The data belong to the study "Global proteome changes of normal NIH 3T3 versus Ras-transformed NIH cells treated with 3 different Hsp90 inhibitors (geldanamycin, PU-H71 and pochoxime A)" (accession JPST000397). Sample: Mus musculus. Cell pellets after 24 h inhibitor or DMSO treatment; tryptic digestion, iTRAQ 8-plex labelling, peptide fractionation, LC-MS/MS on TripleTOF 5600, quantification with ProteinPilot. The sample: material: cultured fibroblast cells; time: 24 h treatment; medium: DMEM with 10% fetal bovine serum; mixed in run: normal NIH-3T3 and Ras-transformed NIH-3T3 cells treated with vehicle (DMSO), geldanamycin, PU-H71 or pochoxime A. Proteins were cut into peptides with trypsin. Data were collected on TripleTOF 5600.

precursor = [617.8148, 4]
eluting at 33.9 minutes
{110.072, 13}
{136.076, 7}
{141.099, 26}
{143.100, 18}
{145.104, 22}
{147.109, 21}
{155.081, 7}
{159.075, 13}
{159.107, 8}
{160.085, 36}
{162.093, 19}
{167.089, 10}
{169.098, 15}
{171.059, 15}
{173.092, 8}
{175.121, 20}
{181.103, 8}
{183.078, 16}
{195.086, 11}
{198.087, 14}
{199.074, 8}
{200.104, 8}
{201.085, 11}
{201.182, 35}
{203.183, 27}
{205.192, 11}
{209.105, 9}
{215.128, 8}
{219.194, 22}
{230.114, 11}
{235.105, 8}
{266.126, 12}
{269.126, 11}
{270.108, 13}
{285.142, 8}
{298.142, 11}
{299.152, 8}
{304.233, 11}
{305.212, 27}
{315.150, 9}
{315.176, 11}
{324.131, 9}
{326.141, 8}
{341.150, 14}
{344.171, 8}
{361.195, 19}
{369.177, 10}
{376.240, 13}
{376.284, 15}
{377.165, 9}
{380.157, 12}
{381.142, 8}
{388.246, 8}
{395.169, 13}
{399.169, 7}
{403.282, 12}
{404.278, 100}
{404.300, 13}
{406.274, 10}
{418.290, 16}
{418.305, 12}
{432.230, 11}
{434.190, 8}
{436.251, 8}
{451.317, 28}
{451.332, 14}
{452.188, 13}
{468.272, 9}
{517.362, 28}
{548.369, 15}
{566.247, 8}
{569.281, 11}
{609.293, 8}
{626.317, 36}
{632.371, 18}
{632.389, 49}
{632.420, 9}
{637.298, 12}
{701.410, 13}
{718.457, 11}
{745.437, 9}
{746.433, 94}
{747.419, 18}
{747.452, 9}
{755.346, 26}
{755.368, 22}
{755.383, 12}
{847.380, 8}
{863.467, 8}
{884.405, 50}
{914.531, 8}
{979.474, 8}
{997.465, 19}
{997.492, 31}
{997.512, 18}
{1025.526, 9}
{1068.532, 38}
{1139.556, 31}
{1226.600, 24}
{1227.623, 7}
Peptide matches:
- (itraq8)-VIDNPAEAQSAALEEGHAWR: 0.99
Mods: an iTRAQ 8-plex tag on the N-terminus | Elemental formula: C100[13C]7H166N31[15N]O35 | Bonds covered: 15 of 19 | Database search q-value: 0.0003 | From protein: Growth factor receptor-bound protein 10 (Grb10, Q60760) | Taxon: Mus musculus
Fragment ions: 404.278 b1, 746.433 b4, 884.405 y7, 632.389 b3, 1068.532 y9, 626.317 y5, 1139.556 y10, 997.492 y8, 517.362 b2, 305.212 intact tag, 1226.600 y11, 755.368 y6, 175.121 y1, 361.195 y2, 376.284 a1, 395.169 int EGHA, 110.072 immonium H, 266.126 int GHA, 432.230 y3, 230.114 int SAA, 298.142 int PAE, 369.177 y6-18^2, 324.131 int EGH, 434.190 y7-17^2, 181.103 y2^2, 344.171 y2-17, 609.293 y5-17, 914.531 b6, 979.474 y8-18